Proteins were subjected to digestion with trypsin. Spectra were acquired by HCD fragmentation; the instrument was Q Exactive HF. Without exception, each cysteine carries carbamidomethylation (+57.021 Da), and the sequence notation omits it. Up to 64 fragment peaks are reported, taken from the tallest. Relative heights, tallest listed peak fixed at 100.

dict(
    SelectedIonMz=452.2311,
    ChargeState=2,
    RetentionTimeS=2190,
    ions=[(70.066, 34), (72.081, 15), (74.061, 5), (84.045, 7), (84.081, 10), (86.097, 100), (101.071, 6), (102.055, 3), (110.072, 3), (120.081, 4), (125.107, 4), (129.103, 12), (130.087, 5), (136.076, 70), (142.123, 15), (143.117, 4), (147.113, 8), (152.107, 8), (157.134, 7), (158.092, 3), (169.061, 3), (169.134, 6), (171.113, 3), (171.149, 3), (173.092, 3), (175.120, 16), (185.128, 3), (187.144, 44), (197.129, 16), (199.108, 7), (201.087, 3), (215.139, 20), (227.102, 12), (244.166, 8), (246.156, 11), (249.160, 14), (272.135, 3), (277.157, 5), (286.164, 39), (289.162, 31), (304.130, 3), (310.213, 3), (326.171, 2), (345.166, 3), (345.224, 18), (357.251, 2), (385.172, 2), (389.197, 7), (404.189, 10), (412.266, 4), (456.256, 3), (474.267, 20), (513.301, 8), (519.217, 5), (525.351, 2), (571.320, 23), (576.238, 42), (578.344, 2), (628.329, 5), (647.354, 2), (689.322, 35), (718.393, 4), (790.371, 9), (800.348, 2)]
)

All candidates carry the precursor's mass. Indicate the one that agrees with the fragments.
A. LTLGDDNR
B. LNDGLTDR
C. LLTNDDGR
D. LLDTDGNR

The answer is A.

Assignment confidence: confident, 99%
Fragment ions:
mz,ion
74.061,immonium T
86.097,immonium L/I
143.117,int LG-CO
158.092,y1-NH3
171.113,int LG
175.120,y1
187.144,a2
197.129,b2-H2O
215.139,b2
272.135,y2-NH3
289.162,y2
310.213,b3-H2O
345.166,y6^2+
404.189,y3
519.217,y4
576.238,y5
689.322,y6
790.371,y7